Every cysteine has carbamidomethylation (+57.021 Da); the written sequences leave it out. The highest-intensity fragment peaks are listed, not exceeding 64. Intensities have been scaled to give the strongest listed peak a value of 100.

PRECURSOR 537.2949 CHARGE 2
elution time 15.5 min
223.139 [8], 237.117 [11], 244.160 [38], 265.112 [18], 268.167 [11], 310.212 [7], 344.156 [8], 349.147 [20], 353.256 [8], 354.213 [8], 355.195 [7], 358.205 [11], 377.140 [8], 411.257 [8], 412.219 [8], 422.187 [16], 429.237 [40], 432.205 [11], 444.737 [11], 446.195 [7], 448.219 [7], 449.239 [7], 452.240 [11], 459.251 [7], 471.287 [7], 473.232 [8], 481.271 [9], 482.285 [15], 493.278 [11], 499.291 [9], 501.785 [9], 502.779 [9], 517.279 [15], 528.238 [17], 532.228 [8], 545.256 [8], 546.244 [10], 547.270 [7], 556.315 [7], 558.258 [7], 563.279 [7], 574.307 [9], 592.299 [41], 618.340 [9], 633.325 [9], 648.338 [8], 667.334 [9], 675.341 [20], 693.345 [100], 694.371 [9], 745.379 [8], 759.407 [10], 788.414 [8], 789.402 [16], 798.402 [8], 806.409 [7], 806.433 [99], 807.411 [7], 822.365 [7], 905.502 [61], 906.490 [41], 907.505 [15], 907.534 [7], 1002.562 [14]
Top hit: APVLTYGQPK (confidence 0.99)
PTMs: none; Elemental formula: C50H80N12O14; Calculated mass: 1072.5917 Da; Precursor error: -15.3 ppm; Bonds covered: 7 of 9; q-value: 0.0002
Labelled peaks: 244.160: y2; 268.167: b3; 310.212: int. PVL; 349.147: int. YGQ; 354.213: y3-18; 355.195: y3-17; 411.257: int. PVLT; 412.219: y4-17; 429.237: y4; 444.737: y8-17(2+); 482.285: b5; 493.278: y9-17(2+); 501.785: y9(2+); 592.299: y5; 675.341: y6-18; 693.345: y6; 788.414: y7-18; 789.402: y7-17; 806.433: y7; 905.502: y8; 1002.562: y9

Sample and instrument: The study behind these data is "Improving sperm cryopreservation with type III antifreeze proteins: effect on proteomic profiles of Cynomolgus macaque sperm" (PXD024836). Sample details: organism: Macaca fascicularis; material: sperm. Enzymatic digestion was performed using trypsin. Instrument | timsTOF Pro.